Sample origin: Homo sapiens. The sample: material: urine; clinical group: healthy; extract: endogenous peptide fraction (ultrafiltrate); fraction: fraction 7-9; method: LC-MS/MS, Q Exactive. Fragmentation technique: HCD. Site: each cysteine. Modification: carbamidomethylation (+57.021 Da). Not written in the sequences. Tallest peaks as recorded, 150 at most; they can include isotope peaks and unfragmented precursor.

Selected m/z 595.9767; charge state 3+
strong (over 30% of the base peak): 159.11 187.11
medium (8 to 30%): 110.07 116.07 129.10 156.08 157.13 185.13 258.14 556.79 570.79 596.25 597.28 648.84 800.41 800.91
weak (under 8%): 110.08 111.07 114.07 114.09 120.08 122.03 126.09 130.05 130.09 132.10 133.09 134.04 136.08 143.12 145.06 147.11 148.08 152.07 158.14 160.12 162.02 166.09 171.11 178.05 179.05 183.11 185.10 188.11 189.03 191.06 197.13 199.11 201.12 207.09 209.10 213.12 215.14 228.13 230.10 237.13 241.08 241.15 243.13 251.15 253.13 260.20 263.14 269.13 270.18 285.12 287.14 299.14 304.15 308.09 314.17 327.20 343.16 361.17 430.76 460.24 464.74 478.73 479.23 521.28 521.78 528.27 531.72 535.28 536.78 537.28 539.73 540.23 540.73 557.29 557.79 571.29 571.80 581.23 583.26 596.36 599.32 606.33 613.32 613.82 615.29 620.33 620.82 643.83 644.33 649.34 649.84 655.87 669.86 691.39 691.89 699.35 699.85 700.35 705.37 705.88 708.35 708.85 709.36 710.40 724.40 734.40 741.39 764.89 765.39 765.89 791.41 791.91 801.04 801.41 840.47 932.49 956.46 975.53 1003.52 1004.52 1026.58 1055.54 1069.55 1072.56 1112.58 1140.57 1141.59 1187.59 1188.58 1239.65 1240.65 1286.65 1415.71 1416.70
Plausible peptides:
* SVAIEVDGRVYHVGLGD - 99%
Molecular formula: C78H124N22O26; Bonds covered: 11 of 16; Protein: Extracellular sulfatase Sulf-2 (SULF2, Q8IWU5); Residues: 539-555
Peak assignments:
110.07,imm H
111.07,imm H isotope
134.04,y1
136.08,imm Y
143.12,int(VA-CO)
157.13,int(AI-CO)
158.14,int(AI-CO) isotope
159.11,a2
160.12,a2 isotope
171.11,int(VA)
185.13,int(AI)
187.11,b2
188.11,b2 isotope
191.06,y2
215.14,int(IE-CO)
228.13,int(GLG)
237.13,int(HV)
243.13,int(IE)
258.14,b3
263.14,int(VY)
270.18,int(VGL)
304.15,y3
314.17,int(AIE)
327.20,int(VGLG)
343.16,y4-H2O
361.17,y4
460.24,y5
528.27,y10-NH3++
536.78,y10++
537.28,y10++ isotope
643.83,y12++
644.33,y12++ isotope
699.35,y13-H2O++
699.85,y13-H2O++ isotope
700.35,y13-H2O++ 2nd isotope
708.35,y13++
708.85,y13++ isotope
709.36,y13++ 2nd isotope
764.89,y14++
765.39,y14++ isotope
765.89,y14++ 2nd isotope
791.41,y15-H2O++
791.91,y15-H2O++ isotope
800.41,y15++
800.91,y15++ isotope
801.41,y15++ 2nd isotope
1055.54,y10-NH3
1072.56,y10
1187.59,y11
1286.65,y12
1415.71,y13
1416.70,y13 isotope